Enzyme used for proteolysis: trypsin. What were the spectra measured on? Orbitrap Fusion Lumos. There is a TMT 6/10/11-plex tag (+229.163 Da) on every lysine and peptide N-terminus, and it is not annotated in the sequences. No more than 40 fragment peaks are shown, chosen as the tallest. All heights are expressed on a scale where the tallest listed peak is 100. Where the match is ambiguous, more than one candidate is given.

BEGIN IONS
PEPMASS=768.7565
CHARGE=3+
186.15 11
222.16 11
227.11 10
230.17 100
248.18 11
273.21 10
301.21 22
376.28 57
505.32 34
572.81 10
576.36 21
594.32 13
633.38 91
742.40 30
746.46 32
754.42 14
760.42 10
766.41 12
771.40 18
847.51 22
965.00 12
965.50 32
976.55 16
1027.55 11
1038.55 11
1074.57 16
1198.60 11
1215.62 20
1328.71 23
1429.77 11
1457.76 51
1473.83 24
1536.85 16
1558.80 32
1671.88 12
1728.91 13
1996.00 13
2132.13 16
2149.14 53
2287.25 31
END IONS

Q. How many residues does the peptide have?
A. Number of residues: 18.

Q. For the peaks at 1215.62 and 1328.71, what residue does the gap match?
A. Gap 113.09: leucine or isoleucine (L/I), residue mass 113.08.

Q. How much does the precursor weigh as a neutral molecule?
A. By the relation M = (m/z − 1.00728) × 3, M is 2303.248 Da.

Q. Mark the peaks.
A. {"376.28": "y1 +K", "505.32": "y2 +E", "576.36": "y3 +A", "633.38": "y4 +G", "746.46": "y5 +L", "847.51": "y6 +T", "976.55": "y7 +E", "301.21": "b1 +A", "1215.62": "b10", "1328.71": "b11 +L", "1457.76": "b12 +E", "1558.80": "b13 +T", "1671.88": "b14 +L", "1728.91": "b15 +G", "965.00": "b17++ +AE", "742.40": "b5-NH3", "1198.60": "b10-NH3", "273.21": "a1", "230.17": "intact tag"}

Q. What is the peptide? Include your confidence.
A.
1. ASQSRPNSSALETLGAEK | 99%